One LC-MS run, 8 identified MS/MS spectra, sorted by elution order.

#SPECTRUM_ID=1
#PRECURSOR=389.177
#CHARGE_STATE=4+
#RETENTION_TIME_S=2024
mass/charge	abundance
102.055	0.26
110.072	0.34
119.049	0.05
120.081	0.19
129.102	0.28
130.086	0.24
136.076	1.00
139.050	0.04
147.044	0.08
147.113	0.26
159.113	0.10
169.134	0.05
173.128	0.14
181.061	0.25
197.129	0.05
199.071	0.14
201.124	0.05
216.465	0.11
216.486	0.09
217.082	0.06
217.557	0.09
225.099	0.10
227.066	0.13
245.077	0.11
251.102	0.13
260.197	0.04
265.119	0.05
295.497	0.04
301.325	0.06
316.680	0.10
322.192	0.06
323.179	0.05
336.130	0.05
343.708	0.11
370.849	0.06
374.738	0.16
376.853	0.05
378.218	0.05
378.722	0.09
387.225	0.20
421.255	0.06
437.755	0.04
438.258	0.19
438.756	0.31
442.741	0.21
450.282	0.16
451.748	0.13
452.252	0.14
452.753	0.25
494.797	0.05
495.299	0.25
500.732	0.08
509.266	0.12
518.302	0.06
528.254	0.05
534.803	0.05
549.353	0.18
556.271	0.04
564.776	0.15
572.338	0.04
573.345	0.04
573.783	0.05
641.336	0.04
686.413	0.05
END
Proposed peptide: EDYEDESHVFRK
Match probability: 99%
Intensity explained: 55%
Bond coverage: 9 of 11
Species: Mus musculus
Peak annotations: 136.076 -> Y immonium, 110.072 -> H immonium, 129.102 -> y1-H2O, 147.113 -> y1, 102.055 -> a1, 130.086 -> y1-NH3, 442.741 -> y7-H2O(2+), 387.225 -> y6(2+), 120.081 -> F immonium, 549.353 -> y4, 450.282 -> y3, 564.776 -> y9-H2O(2+), 452.252 -> y7(2+) isotope, 227.066 -> b2-H2O, 451.748 -> y7(2+), 509.266 -> y8(2+), 245.077 -> b2, 343.708 -> y5(2+), 225.099 -> internal-SH, 217.082 -> a2, 378.218 -> y6-H2O(2+), 686.413 -> y5, 573.783 -> y9(2+)

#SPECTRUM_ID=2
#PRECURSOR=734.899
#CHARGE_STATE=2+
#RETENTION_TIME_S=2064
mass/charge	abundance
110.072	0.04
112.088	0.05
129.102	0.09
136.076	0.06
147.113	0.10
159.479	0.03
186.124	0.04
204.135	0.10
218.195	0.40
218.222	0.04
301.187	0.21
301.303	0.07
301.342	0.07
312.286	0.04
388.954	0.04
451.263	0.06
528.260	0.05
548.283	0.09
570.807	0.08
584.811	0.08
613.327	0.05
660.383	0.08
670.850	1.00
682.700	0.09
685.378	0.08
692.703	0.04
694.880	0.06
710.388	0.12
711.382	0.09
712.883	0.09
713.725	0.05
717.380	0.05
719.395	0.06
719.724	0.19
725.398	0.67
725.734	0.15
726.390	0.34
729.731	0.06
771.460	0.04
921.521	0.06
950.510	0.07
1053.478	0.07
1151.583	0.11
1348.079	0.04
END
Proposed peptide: YLRDYSRTIPGK
Match probability: 90%
Intensity explained: 25%
Bond coverage: 4 of 11
Species: Mus musculus
Peak annotations: 726.390 -> parent-NH3(2+), 301.187 -> y3, 1151.583 -> b9-NH3, 147.113 -> y1, 204.135 -> y2, 548.283 -> b4, 129.102 -> y1-H2O, 584.811 -> b9(2+), 136.076 -> Y immonium, 921.521 -> y8, 112.088 -> R-NH3 immonium, 186.124 -> y2-H2O

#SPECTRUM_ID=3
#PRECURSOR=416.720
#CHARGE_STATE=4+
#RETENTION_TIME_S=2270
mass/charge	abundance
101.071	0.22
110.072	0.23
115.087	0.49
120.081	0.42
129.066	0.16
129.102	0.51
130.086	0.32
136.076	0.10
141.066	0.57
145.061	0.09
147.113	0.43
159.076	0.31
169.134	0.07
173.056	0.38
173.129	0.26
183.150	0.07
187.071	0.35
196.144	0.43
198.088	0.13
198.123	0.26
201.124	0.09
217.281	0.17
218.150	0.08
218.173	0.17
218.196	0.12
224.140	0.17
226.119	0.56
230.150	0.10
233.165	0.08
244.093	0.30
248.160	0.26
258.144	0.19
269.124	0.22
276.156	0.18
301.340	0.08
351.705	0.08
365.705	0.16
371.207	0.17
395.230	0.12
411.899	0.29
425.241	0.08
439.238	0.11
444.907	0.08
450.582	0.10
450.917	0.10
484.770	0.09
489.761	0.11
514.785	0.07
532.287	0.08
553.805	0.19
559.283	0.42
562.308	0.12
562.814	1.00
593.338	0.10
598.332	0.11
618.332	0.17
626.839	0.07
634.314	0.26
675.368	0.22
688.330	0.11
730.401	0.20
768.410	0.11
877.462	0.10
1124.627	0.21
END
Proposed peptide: ADGAPQPLRPEHFTK
Match probability: 99%
Intensity explained: 48%
Bond coverage: 9 of 14
Species: Mus musculus
Peak annotations: 562.814 -> y9(2+), 226.119 -> internal-GAP, 129.102 -> y1-H2O, 147.113 -> y1, 120.081 -> F immonium, 187.071 -> b2, 130.086 -> y1-NH3, 159.076 -> a2, 244.093 -> b3, 248.160 -> y2, 110.072 -> H immonium, 675.368 -> y11(2+), 101.071 -> Q immonium, 1124.627 -> y9, 730.401 -> internal-PLRPEH, 553.805 -> y9-H2O(2+), 618.332 -> y10-NH3(2+), 395.230 -> y3, 450.917 -> y11(3+) isotope, 450.582 -> y11(3+), 230.150 -> y2-H2O, 593.338 -> internal-PLRPE, 532.287 -> y4, 626.839 -> y10(2+)

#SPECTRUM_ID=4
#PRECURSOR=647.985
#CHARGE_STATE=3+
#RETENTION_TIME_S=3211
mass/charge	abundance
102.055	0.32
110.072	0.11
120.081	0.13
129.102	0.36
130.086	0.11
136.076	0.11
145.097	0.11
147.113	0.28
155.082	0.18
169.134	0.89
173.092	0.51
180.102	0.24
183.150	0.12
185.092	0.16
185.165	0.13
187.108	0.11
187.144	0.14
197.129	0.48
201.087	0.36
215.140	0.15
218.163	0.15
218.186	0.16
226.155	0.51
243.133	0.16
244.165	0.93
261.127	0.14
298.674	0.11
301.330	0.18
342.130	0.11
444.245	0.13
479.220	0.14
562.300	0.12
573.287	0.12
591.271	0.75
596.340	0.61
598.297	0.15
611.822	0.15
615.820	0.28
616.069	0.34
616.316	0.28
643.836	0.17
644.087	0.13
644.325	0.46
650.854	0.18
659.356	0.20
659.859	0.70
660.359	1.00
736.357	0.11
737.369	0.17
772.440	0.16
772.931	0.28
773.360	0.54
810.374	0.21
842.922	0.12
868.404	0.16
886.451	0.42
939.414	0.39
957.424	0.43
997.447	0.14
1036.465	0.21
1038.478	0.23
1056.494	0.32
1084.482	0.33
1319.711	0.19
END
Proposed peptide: EQTRTPDEVLEAEAEPK
Match probability: 99%
Intensity explained: 36%
Bond coverage: 10 of 16
Species: Mus musculus
Peak annotations: 244.165 -> y2, 773.360 -> y7, 226.155 -> y2-H2O, 644.325 -> y6, 957.424 -> b8, 886.451 -> y8, 939.414 -> b8-H2O, 129.102 -> y1-H2O, 1056.494 -> b9, 102.055 -> a1, 147.113 -> y1, 1038.478 -> b9-H2O, 810.374 -> b7-H2O, 598.297 -> b5-H2O, 479.220 -> b8(2+), 444.245 -> y4, 573.287 -> y5, 842.922 -> y15(2+), 130.086 -> y1-NH3, 342.130 -> b3-NH3, 187.108 -> y3(2+)

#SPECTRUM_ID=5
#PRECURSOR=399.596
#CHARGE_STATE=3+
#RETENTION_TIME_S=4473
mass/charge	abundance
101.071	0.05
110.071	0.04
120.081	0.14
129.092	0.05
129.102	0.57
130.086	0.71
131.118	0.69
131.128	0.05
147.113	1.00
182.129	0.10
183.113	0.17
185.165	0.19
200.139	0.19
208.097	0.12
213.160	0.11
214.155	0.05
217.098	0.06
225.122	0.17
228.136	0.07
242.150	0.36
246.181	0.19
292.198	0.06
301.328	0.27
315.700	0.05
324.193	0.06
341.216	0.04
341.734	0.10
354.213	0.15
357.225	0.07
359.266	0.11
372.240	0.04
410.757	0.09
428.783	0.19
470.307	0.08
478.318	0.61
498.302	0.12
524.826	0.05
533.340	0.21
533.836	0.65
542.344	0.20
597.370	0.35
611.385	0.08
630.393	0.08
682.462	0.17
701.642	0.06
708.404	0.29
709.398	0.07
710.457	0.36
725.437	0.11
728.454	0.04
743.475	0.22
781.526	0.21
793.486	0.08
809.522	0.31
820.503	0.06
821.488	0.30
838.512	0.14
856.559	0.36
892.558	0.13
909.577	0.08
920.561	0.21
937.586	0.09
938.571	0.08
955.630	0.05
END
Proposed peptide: LQVLLRDIVK
Match probability: 99%
Intensity explained: 60%
Bond coverage: 8 of 9
Species: Mus musculus
Peak annotations: 147.113 -> y1, 130.086 -> y1-NH3, 533.836 -> y9-NH3(2+), 478.318 -> y8(2+), 129.102 -> y1-H2O, 242.150 -> b2, 856.559 -> y7, 821.488 -> b7-NH3, 743.475 -> y6, 533.340 -> y9-H2O(2+), 542.344 -> y9(2+), 185.165 -> internal-VL-CO, 200.139 -> internal-QV-CO, 246.181 -> y2, 428.783 -> y7(2+), 225.122 -> b2-NH3, 838.512 -> b7, 498.302 -> internal-LLRD, 213.160 -> internal-VL, 359.266 -> y3, 410.757 -> b7-H2O(2+), 630.393 -> y5, 228.136 -> internal-QV, 820.503 -> b7-H2O, 324.193 -> b3-NH3, 101.071 -> Q immonium, 315.700 -> y5(2+), 214.155 -> a2, 955.630 -> y8, 372.240 -> y6(2+), 341.216 -> b3

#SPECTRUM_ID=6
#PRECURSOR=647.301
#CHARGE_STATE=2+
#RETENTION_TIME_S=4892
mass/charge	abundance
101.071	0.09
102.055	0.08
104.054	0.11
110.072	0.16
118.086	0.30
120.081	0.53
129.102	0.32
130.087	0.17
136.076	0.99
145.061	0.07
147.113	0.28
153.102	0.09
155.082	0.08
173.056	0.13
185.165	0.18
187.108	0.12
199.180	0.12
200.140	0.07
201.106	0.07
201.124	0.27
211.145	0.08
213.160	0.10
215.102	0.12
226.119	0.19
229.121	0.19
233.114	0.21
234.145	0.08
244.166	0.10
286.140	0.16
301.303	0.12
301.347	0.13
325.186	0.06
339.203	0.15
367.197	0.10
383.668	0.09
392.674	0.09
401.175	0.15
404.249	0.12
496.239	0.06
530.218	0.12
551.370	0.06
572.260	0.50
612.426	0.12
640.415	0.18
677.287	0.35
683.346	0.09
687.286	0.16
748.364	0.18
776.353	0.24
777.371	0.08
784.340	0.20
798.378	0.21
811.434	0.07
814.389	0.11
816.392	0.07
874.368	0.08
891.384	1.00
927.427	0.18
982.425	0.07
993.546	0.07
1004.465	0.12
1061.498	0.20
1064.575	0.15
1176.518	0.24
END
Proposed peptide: REDEFVDLGDV
Match probability: 99%
Intensity explained: 36%
Bond coverage: 8 of 10
Species: Mus musculus
Peak annotations: 891.384 -> b7, 120.081 -> F immonium, 677.287 -> b5, 118.086 -> y1, 776.353 -> b6, 1176.518 -> b10, 233.114 -> y2, 1061.498 -> b9, 748.364 -> a6, 286.140 -> internal-DLG, 401.175 -> b3, 1004.465 -> b8, 215.102 -> y2-H2O, 530.218 -> b4, 102.055 -> E immonium, 874.368 -> b7-NH3

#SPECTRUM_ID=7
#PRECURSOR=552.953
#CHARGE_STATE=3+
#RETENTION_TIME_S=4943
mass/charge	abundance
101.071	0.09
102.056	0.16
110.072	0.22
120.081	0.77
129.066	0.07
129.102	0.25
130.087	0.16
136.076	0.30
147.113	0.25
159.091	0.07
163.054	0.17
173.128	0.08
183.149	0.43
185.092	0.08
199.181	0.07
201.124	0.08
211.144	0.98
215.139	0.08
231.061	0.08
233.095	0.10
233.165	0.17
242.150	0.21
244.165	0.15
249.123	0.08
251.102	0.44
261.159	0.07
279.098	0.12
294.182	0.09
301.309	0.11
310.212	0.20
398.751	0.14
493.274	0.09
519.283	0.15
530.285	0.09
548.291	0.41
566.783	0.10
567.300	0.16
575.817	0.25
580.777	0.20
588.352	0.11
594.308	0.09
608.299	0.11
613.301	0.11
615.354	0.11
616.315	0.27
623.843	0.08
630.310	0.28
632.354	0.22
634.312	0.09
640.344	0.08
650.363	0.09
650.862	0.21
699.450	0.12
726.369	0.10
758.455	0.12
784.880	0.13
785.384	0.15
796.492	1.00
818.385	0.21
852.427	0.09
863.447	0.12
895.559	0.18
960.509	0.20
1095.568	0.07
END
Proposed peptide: QQVQELLGELDEQK
Match probability: 90%
Intensity explained: 11%
Bond coverage: 4 of 13
Species: Mus musculus
Peak annotations: 129.102 -> y1-H2O, 147.113 -> y1, 818.385 -> y7, 102.056 -> E immonium, 130.087 -> y1-NH3, 613.301 -> b5, 726.369 -> b6, 101.071 -> a1

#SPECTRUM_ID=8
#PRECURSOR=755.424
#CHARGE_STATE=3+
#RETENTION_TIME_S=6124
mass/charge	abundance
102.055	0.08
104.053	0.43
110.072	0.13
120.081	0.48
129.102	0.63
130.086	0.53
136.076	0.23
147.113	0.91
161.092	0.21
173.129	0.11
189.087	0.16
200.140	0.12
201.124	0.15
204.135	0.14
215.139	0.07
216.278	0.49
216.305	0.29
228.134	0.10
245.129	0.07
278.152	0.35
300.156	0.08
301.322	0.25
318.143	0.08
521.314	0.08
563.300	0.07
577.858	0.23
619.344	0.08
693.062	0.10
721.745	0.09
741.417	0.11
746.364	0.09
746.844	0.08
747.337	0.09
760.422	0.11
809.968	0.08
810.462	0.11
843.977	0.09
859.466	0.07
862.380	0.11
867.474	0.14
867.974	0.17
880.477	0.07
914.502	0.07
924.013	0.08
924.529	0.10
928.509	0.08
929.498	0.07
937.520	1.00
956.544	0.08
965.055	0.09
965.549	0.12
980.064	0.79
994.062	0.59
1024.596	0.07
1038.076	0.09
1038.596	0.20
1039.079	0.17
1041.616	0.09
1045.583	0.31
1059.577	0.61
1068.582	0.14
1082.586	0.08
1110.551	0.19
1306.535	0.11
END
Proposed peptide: TSFTFLRQELPVRLANIMK
Match probability: 90%
Intensity explained: 58%
Bond coverage: 8 of 18
Species: Mus musculus
Peak annotations: 937.520 -> b16(2+), 147.113 -> y1, 129.102 -> y1-H2O, 1059.577 -> b18(2+), 994.062 -> b17(2+), 130.086 -> y1-NH3, 120.081 -> F immonium, 104.053 -> M immonium, 278.152 -> y2, 577.858 -> y10(2+), 161.092 -> a2, 1038.596 -> y17(2+), 1110.551 -> b9, 189.087 -> b2, 200.140 -> internal-NI-CO, 965.549 -> y16(2+) isotope, 228.134 -> internal-NI, 965.055 -> y16(2+), 721.745 -> y18(3+), 1041.616 -> y9, 318.143 -> b3-H2O, 956.544 -> y16-NH3(2+), 102.055 -> E immonium, 521.314 -> y9(2+), 928.509 -> b16-H2O(2+), 1024.596 -> y9-NH3, 245.129 -> internal-IM

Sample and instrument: The sample derives from Mus musculus. Conditions of this sample: strain: C57BL/10J; extract: SDS lysate, MED FASP LysC and trypsin digest. Digestion: trypsin. Fragmentation by HCD; spectra measured on Q Exactive HF.